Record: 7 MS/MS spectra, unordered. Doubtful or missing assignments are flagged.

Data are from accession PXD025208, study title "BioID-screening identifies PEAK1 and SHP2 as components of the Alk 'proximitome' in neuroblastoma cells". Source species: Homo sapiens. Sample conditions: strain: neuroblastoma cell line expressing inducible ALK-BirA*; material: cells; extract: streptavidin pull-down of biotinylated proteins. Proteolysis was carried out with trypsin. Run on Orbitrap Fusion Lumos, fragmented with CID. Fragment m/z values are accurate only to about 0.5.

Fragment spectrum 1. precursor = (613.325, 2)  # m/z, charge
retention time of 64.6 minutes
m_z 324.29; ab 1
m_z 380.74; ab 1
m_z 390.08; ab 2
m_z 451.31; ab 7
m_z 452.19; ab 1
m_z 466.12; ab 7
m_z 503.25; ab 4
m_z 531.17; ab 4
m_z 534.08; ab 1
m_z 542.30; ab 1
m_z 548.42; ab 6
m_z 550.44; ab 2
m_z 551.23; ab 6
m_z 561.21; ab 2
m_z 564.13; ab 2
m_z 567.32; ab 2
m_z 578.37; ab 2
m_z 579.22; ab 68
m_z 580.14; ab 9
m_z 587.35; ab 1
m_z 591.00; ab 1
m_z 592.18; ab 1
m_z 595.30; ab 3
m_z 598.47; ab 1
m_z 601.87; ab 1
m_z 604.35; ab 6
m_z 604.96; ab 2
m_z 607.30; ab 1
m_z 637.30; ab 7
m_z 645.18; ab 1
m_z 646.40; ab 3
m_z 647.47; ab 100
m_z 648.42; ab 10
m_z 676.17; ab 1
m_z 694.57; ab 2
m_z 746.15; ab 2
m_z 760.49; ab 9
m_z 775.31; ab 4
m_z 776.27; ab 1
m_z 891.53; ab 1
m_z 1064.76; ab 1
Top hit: GGC(+45.99)AMLPVK(+304.21) - very strong
Modified residues: methylthio (MMTS) blocking on C3 and a TMTpro tag on K9
Elemental formula: C46[13C]7H93N11[15N]2O13S3
Fragment assignments:
451.31  y1
452.19  y1 iso1
466.12  b5
550.44  y2
551.23  a6
579.22  b6
580.14  b6 iso1
604.35  prec-H2O 2+
647.47  y3
648.42  y3 iso1
760.49  y4
775.31  b8
776.27  b8 iso1

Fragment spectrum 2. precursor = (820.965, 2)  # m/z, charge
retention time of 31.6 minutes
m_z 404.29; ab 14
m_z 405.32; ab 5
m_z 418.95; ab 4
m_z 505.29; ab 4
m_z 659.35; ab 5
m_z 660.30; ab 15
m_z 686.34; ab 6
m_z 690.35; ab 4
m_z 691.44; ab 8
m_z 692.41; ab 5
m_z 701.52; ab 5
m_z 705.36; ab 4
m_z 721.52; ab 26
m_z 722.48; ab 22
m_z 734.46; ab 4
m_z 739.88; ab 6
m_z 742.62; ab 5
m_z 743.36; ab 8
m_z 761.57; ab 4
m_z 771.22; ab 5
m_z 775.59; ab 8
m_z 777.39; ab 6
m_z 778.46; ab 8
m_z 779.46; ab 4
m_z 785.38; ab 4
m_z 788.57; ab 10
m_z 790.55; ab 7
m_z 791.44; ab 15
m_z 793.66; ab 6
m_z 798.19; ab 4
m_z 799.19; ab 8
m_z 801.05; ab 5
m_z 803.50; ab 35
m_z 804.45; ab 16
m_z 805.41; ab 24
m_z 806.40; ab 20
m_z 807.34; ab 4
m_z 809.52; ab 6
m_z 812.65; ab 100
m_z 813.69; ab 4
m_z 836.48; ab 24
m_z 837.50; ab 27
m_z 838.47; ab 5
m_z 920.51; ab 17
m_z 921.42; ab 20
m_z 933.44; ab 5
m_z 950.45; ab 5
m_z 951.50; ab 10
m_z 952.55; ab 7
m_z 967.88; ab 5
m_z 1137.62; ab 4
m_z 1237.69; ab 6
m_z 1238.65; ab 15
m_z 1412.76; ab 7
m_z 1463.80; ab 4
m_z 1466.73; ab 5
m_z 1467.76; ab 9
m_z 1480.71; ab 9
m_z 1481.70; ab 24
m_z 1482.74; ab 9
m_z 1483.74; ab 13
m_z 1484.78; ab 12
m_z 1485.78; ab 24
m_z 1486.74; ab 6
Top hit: (+304.21)-VTANN(+0.98)DK(+304.21)NR - moderate; alternatively (+304.21)-VTAN(+0.98)NDK(+304.21)NR - very weak
Fragment assignments, assuming the first:
404.29  b1
405.32  b1 iso1
418.95  y4 2+
505.29  b2
690.35  b4
721.52  y3
777.39  a5
805.41  b5
836.48  y4
920.51  b6
933.44  y5-H2O
951.50  y5
952.55  y5 iso1
1237.69  y8
1466.73  b8

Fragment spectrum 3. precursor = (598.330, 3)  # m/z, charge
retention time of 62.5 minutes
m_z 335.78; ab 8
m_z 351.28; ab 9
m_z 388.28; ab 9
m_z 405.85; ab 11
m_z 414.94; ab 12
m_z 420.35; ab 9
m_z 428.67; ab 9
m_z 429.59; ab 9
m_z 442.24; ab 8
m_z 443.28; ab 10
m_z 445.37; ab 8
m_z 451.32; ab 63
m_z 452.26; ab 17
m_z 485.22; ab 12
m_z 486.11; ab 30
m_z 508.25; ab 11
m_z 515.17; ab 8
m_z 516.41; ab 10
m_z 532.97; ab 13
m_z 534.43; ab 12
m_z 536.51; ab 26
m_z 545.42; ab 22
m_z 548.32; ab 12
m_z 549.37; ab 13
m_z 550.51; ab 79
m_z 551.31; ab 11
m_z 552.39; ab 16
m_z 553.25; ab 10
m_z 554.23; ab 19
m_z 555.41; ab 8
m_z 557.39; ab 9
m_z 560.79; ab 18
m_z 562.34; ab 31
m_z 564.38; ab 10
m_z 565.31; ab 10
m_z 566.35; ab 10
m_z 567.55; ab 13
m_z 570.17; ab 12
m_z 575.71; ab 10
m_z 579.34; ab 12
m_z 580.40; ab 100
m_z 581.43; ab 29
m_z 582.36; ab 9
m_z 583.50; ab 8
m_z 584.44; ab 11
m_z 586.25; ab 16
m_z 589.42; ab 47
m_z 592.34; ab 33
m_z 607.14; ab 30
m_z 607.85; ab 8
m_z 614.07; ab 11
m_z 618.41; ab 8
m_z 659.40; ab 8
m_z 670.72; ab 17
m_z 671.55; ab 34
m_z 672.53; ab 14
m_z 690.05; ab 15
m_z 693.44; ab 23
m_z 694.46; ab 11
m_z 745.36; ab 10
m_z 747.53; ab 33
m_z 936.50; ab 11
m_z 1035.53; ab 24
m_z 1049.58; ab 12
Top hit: (+304.21)-DHLWN(+0.98)ELEK(+304.21) - strong; alternatively (+304.21)-DHLWNELEK(+304.21) with an M+1 precursor - very weak
Modified residues: a TMTpro tag on the N-terminus, deamidation on N5 and a TMTpro tag on K9
Elemental formula: C69[13C]14H127N15[15N]4O24
Fragment assignments, assuming the first:
335.78  b3 2+
420.35  b1
428.67  b4 2+
451.32  y1
452.26  y1 iso1
486.11  b5 2+
550.51  b6 2+
557.39  b2
562.34  y6 2+
580.40  y2
581.43  y2 iso1
592.34  prec-H2O 3+
671.55  b8 2+
693.44  y3
694.46  y3 iso1

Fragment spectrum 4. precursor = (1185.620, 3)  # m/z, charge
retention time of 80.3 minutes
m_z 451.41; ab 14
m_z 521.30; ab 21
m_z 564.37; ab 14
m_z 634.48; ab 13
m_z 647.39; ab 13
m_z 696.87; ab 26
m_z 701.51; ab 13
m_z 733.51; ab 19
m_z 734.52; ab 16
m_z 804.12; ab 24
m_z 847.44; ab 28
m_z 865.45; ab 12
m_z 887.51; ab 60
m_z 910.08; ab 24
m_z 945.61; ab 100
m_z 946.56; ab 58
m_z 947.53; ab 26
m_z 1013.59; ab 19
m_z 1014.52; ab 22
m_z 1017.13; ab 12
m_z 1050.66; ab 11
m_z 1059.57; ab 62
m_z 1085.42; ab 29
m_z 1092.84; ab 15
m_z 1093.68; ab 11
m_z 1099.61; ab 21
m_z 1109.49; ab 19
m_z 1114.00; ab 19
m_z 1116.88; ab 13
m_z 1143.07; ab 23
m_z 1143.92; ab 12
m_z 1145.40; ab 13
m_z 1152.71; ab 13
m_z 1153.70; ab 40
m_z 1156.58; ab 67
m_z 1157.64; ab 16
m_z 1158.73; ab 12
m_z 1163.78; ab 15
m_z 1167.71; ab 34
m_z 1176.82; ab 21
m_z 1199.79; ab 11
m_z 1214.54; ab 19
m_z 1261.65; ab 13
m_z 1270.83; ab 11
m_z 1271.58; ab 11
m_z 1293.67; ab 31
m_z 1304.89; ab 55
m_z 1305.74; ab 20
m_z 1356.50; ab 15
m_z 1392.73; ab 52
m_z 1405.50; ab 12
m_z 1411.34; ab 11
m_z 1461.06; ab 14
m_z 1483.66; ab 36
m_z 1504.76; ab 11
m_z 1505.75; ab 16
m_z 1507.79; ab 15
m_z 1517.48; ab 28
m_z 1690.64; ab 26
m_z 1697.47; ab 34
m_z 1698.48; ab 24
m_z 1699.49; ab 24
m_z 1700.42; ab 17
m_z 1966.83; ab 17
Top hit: (+304.21)-TDIVGGVPIITPTQK(+304.21)EEVNEC(+45.99)GESIDR with an M+1 precursor - strong
Modified residues: a TMTpro tag on the N-terminus, a TMTpro tag on K15 and methylthio (MMTS) blocking on C21
Elemental formula: C139[13C]14H255N35[15N]4O52S2
Fragment assignments:
521.30  b2
634.48  b3
733.51  b4
847.44  b6
1092.84  y16 2+
1143.07  y17 2+
1156.58  b9
1157.64  b9 iso1
1167.71  y10
1199.79  y18 2+
1304.89  y20 2+
1356.50  b20-H2O 2+
1411.34  y23 2+
1461.06  y24 2+
1517.48  y25 2+
1690.64  b26 2+

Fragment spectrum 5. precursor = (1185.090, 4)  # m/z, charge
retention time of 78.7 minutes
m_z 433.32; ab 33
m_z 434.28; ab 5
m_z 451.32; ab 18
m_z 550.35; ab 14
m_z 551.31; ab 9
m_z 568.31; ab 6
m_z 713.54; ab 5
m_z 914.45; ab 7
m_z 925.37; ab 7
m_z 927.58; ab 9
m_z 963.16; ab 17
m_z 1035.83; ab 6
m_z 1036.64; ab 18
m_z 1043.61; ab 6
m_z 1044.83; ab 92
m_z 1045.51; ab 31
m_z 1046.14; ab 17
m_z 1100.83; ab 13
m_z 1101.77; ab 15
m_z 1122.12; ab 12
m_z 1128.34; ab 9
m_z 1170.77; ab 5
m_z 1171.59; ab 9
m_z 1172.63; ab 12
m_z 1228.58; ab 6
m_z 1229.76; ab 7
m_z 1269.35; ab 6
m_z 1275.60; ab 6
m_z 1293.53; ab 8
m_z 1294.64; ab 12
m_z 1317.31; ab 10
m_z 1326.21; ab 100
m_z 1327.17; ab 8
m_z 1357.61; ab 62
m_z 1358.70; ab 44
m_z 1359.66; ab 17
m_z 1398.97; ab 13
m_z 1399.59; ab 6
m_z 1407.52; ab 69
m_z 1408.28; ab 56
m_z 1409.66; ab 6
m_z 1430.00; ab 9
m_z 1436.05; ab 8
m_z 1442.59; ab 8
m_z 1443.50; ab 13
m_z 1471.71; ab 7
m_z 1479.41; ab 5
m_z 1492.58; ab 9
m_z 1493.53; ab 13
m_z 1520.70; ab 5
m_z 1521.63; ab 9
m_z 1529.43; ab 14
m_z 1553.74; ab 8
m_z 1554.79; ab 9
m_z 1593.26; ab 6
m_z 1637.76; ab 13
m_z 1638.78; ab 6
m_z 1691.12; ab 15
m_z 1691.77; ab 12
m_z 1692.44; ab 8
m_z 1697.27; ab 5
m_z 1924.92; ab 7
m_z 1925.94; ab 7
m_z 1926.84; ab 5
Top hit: (+304.21)-QPPGSEEAAGEPVQN(+0.98)GAPEEEQLPPESSYSLLAENSYVK(+304.21) - weak; alternatively (+304.21)-Q(+0.98)PPGSEEAAGEPVQNGAPEEEQLPPESSYSLLAENSYVK(+304.21) - very weak
Fragment assignments, assuming the first:
433.32  b1 or y1-H2O
451.32  y1
550.35  y2
713.54  y3
914.45  y5
927.58  b16 2+
963.16  b17 2+
1043.61  y6
1044.83  y16 2+
1171.59  b9
1228.58  b10
1229.76  y19 2+
1269.35  b22 2+
1294.64  y20 2+
1357.61  b11
1407.52  y22 2+
1442.59  y23 2+
1471.71  y24 2+
1521.63  b27-H2O 2+
1553.74  b13
1554.79  b13 iso1
1593.26  y26 2+
1691.12  y28 2+
1924.92  b17
1925.94  b17 iso1

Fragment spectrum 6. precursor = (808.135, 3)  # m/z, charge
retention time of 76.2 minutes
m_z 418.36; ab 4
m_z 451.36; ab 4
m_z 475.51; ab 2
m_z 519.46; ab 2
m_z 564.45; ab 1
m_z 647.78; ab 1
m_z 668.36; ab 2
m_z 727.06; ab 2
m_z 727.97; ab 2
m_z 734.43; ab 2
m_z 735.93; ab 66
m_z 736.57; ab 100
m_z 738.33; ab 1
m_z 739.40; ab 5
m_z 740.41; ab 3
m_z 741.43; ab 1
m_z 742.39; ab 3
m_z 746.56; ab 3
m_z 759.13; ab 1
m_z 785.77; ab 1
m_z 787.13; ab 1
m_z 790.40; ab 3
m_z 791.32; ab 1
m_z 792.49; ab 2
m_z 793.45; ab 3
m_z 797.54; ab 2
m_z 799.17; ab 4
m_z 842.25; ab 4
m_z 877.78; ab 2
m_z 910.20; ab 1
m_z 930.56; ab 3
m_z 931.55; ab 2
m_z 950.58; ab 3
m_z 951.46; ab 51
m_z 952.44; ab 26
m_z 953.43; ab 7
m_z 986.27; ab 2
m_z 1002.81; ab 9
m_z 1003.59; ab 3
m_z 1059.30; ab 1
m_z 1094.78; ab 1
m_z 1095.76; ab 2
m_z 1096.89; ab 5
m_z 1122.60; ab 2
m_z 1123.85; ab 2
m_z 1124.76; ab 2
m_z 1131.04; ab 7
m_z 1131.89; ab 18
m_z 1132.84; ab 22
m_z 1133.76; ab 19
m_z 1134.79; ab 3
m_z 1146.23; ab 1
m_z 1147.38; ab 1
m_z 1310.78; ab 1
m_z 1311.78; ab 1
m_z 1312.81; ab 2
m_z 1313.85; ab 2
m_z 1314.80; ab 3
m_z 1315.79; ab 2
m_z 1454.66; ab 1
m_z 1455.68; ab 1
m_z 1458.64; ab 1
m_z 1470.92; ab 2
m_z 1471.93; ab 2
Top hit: (+304.21)-LTC(+45.99)APDPSTVRPVAVLK(+304.21) with an M+1 precursor - very strong
Modified residues: a TMTpro tag on the N-terminus, methylthio (MMTS) blocking on C3 and a TMTpro tag on K17
Elemental formula: C95[13C]14H187N23[15N]4O29S2
Fragment assignments:
418.36  b1
451.36  y1
727.06  y11-H2O 2+
735.93  y11 2+
739.40  b4
740.41  b4 iso1
746.56  b11 2+
793.45  y12 2+
842.25  y13 2+
877.78  y14 2+
930.56  y6
931.55  y6 iso1
951.46  b6
952.44  b6 iso1
986.27  b16 2+
1002.81  y16 2+
1470.92  y11
1471.93  y11 iso1

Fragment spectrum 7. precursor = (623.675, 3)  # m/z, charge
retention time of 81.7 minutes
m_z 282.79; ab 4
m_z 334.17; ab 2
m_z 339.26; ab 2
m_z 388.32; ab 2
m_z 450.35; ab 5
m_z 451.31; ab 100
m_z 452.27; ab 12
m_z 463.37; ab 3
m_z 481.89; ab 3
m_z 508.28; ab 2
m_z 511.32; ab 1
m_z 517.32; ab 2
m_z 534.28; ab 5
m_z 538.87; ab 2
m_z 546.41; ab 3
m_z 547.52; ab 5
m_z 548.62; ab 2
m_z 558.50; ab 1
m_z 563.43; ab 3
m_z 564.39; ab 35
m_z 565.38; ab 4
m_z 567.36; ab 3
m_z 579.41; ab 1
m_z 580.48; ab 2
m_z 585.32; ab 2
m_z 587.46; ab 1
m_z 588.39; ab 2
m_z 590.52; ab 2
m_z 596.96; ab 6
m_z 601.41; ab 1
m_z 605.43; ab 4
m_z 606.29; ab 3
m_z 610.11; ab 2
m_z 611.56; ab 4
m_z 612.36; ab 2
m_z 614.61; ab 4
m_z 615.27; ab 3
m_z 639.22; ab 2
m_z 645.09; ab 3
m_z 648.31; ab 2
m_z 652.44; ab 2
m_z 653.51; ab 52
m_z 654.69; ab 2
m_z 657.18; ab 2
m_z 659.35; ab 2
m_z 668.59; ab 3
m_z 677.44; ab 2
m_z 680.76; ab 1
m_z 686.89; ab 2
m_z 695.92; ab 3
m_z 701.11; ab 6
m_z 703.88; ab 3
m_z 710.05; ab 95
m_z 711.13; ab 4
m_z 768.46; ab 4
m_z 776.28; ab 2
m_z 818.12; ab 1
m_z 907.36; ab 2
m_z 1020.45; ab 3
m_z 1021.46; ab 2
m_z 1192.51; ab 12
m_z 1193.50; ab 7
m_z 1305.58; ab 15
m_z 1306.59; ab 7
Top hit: AYVEANQMLGDLIK(+304.21) - very strong
Modified residues: a TMTpro tag on K14
Elemental formula: C77[13C]7H138N18[15N]2O25S
Fragment assignments:
282.79  y2 2+
334.17  b3
339.26  y3 2+
451.31  y1
452.27  y1 iso1
481.89  y6 2+
534.28  b5
546.41  y2-H2O
564.39  y2
565.38  y2 iso1
596.96  b11 2+
611.56  y8 2+
648.31  b6
653.51  b12 2+
668.59  y9 2+
677.44  y3
703.88  y10 2+
710.05  b13 2+
768.46  y11 2+
776.28  b7
907.36  b8
1020.45  b9
1021.46  b9 iso1
1192.51  b11
1193.50  b11 iso1
1305.58  b12
1306.59  b12 iso1